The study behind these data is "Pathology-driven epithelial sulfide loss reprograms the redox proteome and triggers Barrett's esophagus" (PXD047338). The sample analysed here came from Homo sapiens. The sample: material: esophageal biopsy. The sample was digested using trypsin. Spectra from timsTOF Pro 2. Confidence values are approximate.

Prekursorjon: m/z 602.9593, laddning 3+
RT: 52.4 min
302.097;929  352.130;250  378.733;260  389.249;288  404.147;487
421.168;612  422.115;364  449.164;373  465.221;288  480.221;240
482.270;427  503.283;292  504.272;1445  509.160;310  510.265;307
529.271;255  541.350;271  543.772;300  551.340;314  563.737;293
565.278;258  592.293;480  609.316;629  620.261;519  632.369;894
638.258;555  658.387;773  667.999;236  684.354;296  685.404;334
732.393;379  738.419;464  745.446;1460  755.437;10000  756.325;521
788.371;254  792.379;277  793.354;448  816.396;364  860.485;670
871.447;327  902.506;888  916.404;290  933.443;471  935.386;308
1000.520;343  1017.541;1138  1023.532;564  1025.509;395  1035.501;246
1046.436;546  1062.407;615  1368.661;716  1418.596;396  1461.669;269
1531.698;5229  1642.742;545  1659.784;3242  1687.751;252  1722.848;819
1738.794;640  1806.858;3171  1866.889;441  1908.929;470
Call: FKM[Dioxidation]EESYDLKDTLR
Certainty: probable, 90%
Could also be: nothing close
Calculated mass: 1805.8506 Da | Matched intensity: 38% | Cleavages seen: 9 of 13 | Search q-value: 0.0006 | Organism: Homo sapiens
Fragment matches: 389.249 y3 | 504.272 y4 | 632.369 y5 | 745.446 y6 | 860.485 y7 | 1023.532 y8 | 1062.407 b8 | 1368.661 y11 | 1418.596 b11 | 1531.698 y12 | 1642.742 y13-NH3 | 1659.784 y13 | 1806.858 prec